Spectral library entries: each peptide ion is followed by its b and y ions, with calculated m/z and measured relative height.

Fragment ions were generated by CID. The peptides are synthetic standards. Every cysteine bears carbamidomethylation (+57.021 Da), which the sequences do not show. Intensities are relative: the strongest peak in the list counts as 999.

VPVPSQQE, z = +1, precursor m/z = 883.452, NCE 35
404.178 20 y_3
491.210 10 y_4
588.262 999 y_5
608.340 70 b_6
687.331 80 y_6
736.399 90 b_7
784.384 60 y_7

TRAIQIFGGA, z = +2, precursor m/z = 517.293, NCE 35
147.076 10 y_2
204.098 210 y_3
258.156 40 b_2
329.193 40 b_3
342.214 40 b_6(2+)
351.166 599 y_4
415.748 240 b_7(2+)
442.277 370 b_4
444.259 310 b_8(2+)
464.250 500 y_5
466.769 30 y_9(2+)
472.769 739 b_9(2+)
570.336 400 b_5
592.309 290 y_6
683.420 999 b_6
705.393 30 y_7
776.430 70 y_8
830.488 839 b_7
887.510 280 b_8
944.531 30 b_9

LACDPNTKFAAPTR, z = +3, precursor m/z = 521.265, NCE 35
185.128 90 b_2
276.167 30 y_2
331.685 10 y_6(2+)
345.159 40 b_3
373.219 80 y_3
444.257 110 y_4
460.186 250 b_4
503.277 20 y_9(2+)
515.294 140 y_5
551.804 240 y_10(2+)
559.769 40 b_10(2+)
595.287 70 b_11(2+)
609.317 80 y_11(2+)
662.362 50 y_6
689.333 999 y_12(2+)
724.851 190 y_13(2+)
772.329 20 b_7
900.424 20 b_8

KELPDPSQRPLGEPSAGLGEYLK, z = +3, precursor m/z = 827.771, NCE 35
371.229 50 b_3
423.260 20 y_3
517.779 10 y_10(2+)
583.309 140 b_5
609.324 10 y_5
724.381 30 b_13(2+)
779.430 10 y_7
793.930 10 y_15(2+)
816.423 10 b_15(2+)
880.452 10 b_17(2+)
901.476 10 y_17(2+)
937.499 20 y_9
950.002 999 y_18(2+)
965.505 10 b_19(2+)
1007.516 30 y_19(2+)
1030.026 70 b_20(2+)
1034.552 60 y_10
1056.042 470 y_20(2+)
1111.558 50 b_21(2+)
1112.584 160 y_21(2+)
1168.100 90 b_22(2+)
1177.105 150 y_22(2+)